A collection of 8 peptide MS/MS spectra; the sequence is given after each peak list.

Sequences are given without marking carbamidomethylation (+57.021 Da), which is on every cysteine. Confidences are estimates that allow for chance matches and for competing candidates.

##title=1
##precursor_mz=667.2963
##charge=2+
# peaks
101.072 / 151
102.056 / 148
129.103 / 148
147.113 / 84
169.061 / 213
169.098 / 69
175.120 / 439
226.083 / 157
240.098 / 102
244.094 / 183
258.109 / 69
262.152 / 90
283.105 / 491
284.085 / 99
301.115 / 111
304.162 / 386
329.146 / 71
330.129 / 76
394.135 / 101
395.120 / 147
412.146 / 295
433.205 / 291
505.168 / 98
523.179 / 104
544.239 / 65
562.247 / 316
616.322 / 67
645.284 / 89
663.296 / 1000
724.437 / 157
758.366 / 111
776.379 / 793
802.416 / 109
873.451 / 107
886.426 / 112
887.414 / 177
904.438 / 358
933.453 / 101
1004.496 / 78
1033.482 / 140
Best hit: EGNEQLTEEER (0.99)
Modifications: none
Bond coverage: 8 of 10
Peak assignments: 663.296 y(5), 776.379 y(6), 283.105 b(3)-18, 175.120 y(1), 304.162 y(2), 904.438 y(7), 562.247 y(4), 412.146 b(4)-18, 433.205 y(3), 169.061 b(2)-18, 244.094 int NE, 887.414 y(7)-17, 226.083 int NE-18, 101.072 immonium Q, 102.056 a(1), 1033.482 y(8), 886.426 y(7)-18, 758.366 y(6)-18, 301.115 b(3), 240.098 int EQ-18, 284.085 b(3)-17, 645.284 y(5)-18, 258.109 int EQ, 544.239 y(4)-18

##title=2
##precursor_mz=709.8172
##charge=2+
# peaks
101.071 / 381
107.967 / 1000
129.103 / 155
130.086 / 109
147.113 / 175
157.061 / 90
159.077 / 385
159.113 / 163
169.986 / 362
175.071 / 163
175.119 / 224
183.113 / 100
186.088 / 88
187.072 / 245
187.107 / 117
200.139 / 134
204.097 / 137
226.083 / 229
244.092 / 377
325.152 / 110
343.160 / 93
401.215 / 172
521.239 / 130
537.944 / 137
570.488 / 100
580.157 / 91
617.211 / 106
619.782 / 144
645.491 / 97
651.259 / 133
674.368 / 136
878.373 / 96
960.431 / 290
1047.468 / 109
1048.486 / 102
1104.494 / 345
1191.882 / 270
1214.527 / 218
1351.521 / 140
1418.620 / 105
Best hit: DAQGPDDAKMNEK (0.90)
Modifications: none
Bond coverage: 5 of 12
Peak assignments: 159.077 a(2), 101.071 immonium Q, 1104.494 y(10), 187.072 b(2), 1214.527 y(11)-18, 147.113 y(1), 129.103 y(1)-18, 521.239 y(4), 130.086 y(1)-17, 1047.468 y(9), 1418.620 parent

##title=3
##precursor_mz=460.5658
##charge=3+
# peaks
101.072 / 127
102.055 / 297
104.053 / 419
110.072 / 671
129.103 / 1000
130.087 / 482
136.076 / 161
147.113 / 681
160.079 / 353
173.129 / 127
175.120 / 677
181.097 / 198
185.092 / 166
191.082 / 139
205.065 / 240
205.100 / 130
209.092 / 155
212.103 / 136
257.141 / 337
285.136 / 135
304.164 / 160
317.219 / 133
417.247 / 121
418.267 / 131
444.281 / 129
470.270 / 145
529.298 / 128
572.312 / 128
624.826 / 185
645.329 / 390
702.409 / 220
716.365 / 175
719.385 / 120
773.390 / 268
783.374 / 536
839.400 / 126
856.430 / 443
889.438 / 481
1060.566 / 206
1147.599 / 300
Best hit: MTSIEREEKEK (0.90)
Modifications: none
Bond coverage: 4 of 10
Peak assignments: 129.103 y(1)-18, 147.113 y(1), 130.087 y(1)-17, 104.053 immonium M, 1147.599 y(9), 102.055 immonium E, 1060.566 y(8), 624.826 y(10)^2, 205.100 a(2)

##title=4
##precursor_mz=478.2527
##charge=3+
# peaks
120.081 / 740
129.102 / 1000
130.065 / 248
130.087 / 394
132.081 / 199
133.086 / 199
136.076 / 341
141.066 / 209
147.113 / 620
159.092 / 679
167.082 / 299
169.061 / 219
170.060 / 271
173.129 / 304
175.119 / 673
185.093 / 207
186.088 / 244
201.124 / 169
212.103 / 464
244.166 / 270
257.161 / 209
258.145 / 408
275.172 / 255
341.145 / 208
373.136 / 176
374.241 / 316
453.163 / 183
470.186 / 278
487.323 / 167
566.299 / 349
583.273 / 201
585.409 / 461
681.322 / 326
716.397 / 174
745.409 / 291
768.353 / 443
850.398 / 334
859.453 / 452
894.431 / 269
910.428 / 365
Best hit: ANSPSLFGTEGKPK (0.90)
Modifications: none
Bond coverage: 4 of 13
Peak assignments: 129.102 y(1)-18, 120.081 immonium F, 147.113 y(1), 130.087 y(1)-17, 244.166 y(2), 186.088 b(2), 169.061 b(2)-17, 716.397 y(7)

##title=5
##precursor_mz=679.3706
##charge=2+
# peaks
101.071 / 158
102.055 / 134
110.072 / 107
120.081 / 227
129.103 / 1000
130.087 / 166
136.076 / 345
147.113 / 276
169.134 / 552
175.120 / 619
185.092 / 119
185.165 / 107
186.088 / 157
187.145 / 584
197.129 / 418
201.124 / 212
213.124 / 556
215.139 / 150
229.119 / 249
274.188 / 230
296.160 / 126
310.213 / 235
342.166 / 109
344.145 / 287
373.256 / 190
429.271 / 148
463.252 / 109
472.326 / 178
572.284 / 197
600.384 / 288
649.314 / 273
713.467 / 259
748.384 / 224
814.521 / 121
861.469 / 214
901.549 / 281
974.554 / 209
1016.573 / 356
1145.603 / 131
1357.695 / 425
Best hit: [+42.0106]-AVEDSTLQVVVR (0.99)
Modifications: acetylation on the N-terminus
Bond coverage: 10 of 11
Peak assignments: 175.120 y(1), 213.124 b(2), 1016.573 y(9), 600.384 y(5), 344.145 int VED, 901.549 y(8), 713.467 y(6), 274.188 y(2), 373.256 y(3), 472.326 y(4), 101.071 immonium Q, 102.055 immonium E, 814.521 y(7), 342.166 b(3)

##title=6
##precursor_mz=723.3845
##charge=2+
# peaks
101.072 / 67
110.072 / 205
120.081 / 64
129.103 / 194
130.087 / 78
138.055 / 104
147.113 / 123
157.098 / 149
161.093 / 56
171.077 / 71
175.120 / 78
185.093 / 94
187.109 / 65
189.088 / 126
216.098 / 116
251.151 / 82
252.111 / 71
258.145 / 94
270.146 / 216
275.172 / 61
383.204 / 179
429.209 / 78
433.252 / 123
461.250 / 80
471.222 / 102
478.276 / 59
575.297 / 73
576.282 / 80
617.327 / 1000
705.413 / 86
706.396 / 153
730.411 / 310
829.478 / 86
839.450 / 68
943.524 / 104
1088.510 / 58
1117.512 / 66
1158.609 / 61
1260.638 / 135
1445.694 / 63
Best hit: TSVSQNVIPSSAQK (0.99)
Modifications: none
Bond coverage: 8 of 13
Peak assignments: 617.327 y(6), 730.411 y(7), 270.146 b(3)-18, 129.103 y(1)-18, 157.098 int PS-28, 189.088 b(2), 147.113 y(1), 216.098 int SQ, 943.524 y(9), 471.222 int PSSAQ, 258.145 y(2)-17, 185.093 int PS, 829.478 y(8), 130.087 y(1)-17, 429.209 int VSQN, 171.077 b(2)-18, 101.072 immonium Q, 187.109 int SV, 275.172 y(2), 1158.609 y(11), 161.093 a(2)

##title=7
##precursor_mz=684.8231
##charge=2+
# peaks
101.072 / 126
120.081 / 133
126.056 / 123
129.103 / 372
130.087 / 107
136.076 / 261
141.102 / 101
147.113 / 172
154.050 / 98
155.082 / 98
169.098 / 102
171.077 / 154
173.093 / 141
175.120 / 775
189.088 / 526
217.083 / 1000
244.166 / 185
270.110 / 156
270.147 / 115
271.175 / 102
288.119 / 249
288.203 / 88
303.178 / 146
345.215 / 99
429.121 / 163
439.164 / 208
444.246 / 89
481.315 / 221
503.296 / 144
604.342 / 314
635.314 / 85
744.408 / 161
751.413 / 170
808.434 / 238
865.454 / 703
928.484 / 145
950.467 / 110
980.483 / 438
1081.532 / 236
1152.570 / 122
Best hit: SEATDGGFTSQIR (0.99)
Modifications: none
Bond coverage: 10 of 12
Peak assignments: 217.083 b(2), 175.120 y(1), 865.454 y(8), 189.088 a(2), 980.483 y(9), 604.342 y(5), 288.119 b(3), 808.434 y(7), 1081.532 y(10), 751.413 y(6), 270.110 b(3)-18, 503.296 y(4), 173.093 int AT, 120.081 immonium F, 101.072 immonium Q, 1152.570 y(11), 271.175 y(2)-17, 155.082 int AT-18, 288.203 y(2)

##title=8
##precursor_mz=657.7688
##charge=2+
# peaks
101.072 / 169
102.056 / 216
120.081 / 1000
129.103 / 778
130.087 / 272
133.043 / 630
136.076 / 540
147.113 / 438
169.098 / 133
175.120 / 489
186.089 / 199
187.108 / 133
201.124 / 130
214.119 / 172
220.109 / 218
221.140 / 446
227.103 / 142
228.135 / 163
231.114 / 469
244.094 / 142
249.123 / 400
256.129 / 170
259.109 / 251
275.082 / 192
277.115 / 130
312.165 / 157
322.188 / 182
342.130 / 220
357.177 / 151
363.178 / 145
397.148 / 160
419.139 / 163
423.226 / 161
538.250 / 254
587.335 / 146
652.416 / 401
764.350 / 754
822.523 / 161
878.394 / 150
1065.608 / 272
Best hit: EFCNPEDFEK (0.99)
Modifications: only the fixed ones
Bond coverage: 6 of 9
Peak assignments: 120.081 immonium F, 129.103 y(1)-18, 764.350 y(6), 133.043 immonium C(cam), 147.113 y(1), 249.123 a(2), 130.087 y(1)-17, 538.250 y(4), 259.109 b(2)-18, 342.130 int PED, 102.056 a(1), 419.139 b(3)-18, 423.226 y(3), 878.394 y(7), 277.115 b(2)

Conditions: Taxon: Homo sapiens. The study maps chromatin-bound STAG1 (SA1) interaction partners in HCT116 cells with and without acute auxin-induced RAD21 (cohesin) degradation. SA1 immunoprecipitations from untreated, auxin-treated, control siRNA and SA1 siRNA cells, plus IgG mock pulldowns, were compared by label-free quantification in three biological replicates. Chromatin fractionation, SA1 or IgG immunoprecipitation, short SDS-PAGE run, in-gel TCEP reduction, chloroacetamide alkylation, trypsin digestion; nanoLC C18 60 min gradient on Q Exactive Plus, DDA top10 HCD, MaxQuant LFQ and MSstats. Enzymatic digestion was performed using trypsin. Where isotope peaks gave a fragment's charge, it was converted to its singly charged m/z.